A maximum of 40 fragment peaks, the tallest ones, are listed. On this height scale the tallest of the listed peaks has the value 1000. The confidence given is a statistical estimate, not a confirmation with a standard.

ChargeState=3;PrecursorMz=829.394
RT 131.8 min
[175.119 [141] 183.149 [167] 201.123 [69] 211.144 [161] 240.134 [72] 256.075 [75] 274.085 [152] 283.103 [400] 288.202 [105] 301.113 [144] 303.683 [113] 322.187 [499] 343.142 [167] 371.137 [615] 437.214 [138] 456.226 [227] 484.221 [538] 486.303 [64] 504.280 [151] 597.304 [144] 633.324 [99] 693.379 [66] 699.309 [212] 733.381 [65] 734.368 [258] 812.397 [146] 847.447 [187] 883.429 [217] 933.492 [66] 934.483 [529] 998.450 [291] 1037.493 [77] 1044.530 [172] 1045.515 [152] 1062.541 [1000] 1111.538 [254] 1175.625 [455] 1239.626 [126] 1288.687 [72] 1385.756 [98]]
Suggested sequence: EGNLNDLDTFQKLDAIFDDFR
Conf.: 90%
Mods: none; Chemical formula: C110H164N28O38; Source protein: NAD(P)H-dependent oxidoreductase (IGS65_002800, A0AAX1K3X4); Location: 152-172; Protein's organism: Streptococcus mutans
Assignments:
[175.119 [141][y1] 183.149 [167][?] 201.123 [69][?] 211.144 [161][?] 240.134 [72][?] 256.075 [75][?] 274.085 [152][?] 283.103 [400][b3-H2O] 288.202 [105][?] 301.113 [144][b3] 303.683 [113][?] 322.187 [499][y2] 343.142 [167][?] 371.137 [615][?] 437.214 [138][y3] 456.226 [227][?] 484.221 [538][?] 486.303 [64][?] 504.280 [151][?] 597.304 [144][?] 633.324 [99][?] 693.379 [66][?] 699.309 [212][y5] 733.381 [65][?] 734.368 [258][?] 812.397 [146][y6] 847.447 [187][?] 883.429 [217][y7] 933.492 [66][?] 934.483 [529][?] 998.450 [291][y8] 1037.493 [77][?] 1044.530 [172][?] 1045.515 [152][?] 1062.541 [1000][?] 1111.538 [254][y9] 1175.625 [455][?] 1239.626 [126][y10] 1288.687 [72][?] 1385.756 [98][?]]

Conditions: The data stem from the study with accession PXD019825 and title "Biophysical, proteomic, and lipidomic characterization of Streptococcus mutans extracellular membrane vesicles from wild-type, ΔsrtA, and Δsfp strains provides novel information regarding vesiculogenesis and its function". Sample from Streptococcus mutans serotype C. Digestion enzyme: trypsin. Run on Q Exactive HF.